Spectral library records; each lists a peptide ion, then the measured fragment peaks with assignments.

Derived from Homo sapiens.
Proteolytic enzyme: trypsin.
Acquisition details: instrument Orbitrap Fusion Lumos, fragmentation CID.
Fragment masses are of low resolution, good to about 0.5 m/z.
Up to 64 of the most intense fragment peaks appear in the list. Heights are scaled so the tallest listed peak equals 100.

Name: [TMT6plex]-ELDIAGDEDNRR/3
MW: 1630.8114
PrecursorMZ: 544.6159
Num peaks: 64
223.3 22 y3^2+
230.2 12
272.1 6
345.2 43 y5^2+
359.2 8 b1
376.3 33
414.2 20
416.8 8
428.3 10
467.0 9 y8^2+
472.3 6
486.3 10
501.3 9
503.8 7
508.3 8
509.5 13
515.0 11
516.2 10
518.4 12
519.5 7
520.3 7
523.4 100 y9^2+
524.4 14
525.4 12
526.4 13
527.3 12
528.6 22
529.6 19
530.7 9
531.5 19
533.7 18
534.5 10
535.6 21
537.6 7
538.6 54 precursor-H2O^3+
539.5 13
561.6 7
586.4 10
587.3 53 b3
588.4 11 b3 iso1
593.8 15
609.3 7
629.3 12
637.2 11 y11^2+
638.2 11
640.9 9
641.8 7
644.8 18
648.9 8
671.4 6 y5-H2O
672.3 9 y5-NH3 or a4
673.3 9
674.1 11
691.8 6
692.8 8
700.4 18 b4
701.5 7 b4 iso1
702.3 7
729.3 26 b11^2+
737.7 34
738.5 56
739.4 19
806.4 10
943.4 17 b7
Estimated probability: 99%